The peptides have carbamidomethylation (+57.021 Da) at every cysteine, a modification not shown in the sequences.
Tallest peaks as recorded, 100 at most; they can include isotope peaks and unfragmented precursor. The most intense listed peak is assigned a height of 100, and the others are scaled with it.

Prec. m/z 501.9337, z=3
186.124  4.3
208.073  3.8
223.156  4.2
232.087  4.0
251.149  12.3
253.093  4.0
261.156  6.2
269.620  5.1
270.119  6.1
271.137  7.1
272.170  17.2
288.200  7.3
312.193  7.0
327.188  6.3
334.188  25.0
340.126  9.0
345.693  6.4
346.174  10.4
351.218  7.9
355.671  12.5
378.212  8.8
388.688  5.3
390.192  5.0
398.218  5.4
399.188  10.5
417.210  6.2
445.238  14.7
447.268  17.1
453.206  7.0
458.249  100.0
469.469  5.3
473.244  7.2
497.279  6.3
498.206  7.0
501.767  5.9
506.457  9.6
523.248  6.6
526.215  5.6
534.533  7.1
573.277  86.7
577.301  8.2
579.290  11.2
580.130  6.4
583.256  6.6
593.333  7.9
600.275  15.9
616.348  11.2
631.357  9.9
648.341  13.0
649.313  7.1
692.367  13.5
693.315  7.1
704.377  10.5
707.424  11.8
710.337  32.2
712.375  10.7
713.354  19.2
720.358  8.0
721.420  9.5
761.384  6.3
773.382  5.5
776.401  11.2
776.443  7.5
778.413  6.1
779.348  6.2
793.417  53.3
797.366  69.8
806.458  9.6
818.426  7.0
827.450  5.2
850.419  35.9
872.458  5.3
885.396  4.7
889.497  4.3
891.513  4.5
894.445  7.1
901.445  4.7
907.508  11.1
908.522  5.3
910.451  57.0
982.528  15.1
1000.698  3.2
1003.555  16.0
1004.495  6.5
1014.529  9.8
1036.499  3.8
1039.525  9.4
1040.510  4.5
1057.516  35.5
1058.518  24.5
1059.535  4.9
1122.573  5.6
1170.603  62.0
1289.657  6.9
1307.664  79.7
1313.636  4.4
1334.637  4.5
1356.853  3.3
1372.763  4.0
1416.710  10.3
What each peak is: [(272.170, "y2 +PR"), (458.249, "y3 +W"), (573.277, "y4 +D"), (710.337, "y5 +H"), (355.671, "y5²⁺"), (797.366, "y6 +S"), (399.188, "y6²⁺"), (910.451, "y7 +L"), (1057.516, "y8 +F"), (1170.603, "y9 +I"), (1307.664, "y10 +H"), (334.188, "b3 +PVH"), (447.268, "b4 +I"), (707.424, "b6 +FL"), (693.315, "y5-NH3"), (779.348, "y6-H2O"), (1289.657, "y10-H2O"), (776.443, "b7-H2O"), (223.156, "internal HI-CO"), (251.149, "internal HI"), (253.093, "internal HD"), (340.126, "internal SHD"), (398.218, "internal HIF"), (453.206, "internal LSHD"), (1058.518, "y8 13C")]
Shortlist:
* PVHIFLSHDWPR (prob. 99%)
Modified residues: none
Elemental formula: C72H102N20O16
Theoretical neutral mass: 1502.7783 Da
Matched intensity: 52%
Source protein: Lariat debranching enzyme (Dbr1, Q923B1)
Protein's organism: Mus musculus
Precursor neutral mass: 1502.779 Da
Cleavage: one end was not made by the enzyme
Residues whose order the peaks leave open: P1-V2, P11-R12

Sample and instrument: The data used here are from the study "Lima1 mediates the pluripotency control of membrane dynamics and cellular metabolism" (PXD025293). This one is from Mus musculus. The study examines the role of Lima1 in mouse embryos and pluripotent stem cells, including its control by the naive pluripotency circuit and its function in membrane blebbing and mitochondrial energetics. This proteomics dataset identifies potential Lima1 interactors by proximity-dependent biotinylation followed by enrichment of biotinylated peptides. Sample details: treatment: proximity-dependent biotinylation of Lima1 interactors; extract: anti-biotin antibody enrichment of biotinylated peptides. Digestion: trypsin. The peptides were measured on timsTOF Pro. Multiply charged fragments may be listed at their singly charged m/z, since the data were charge-deconvoluted.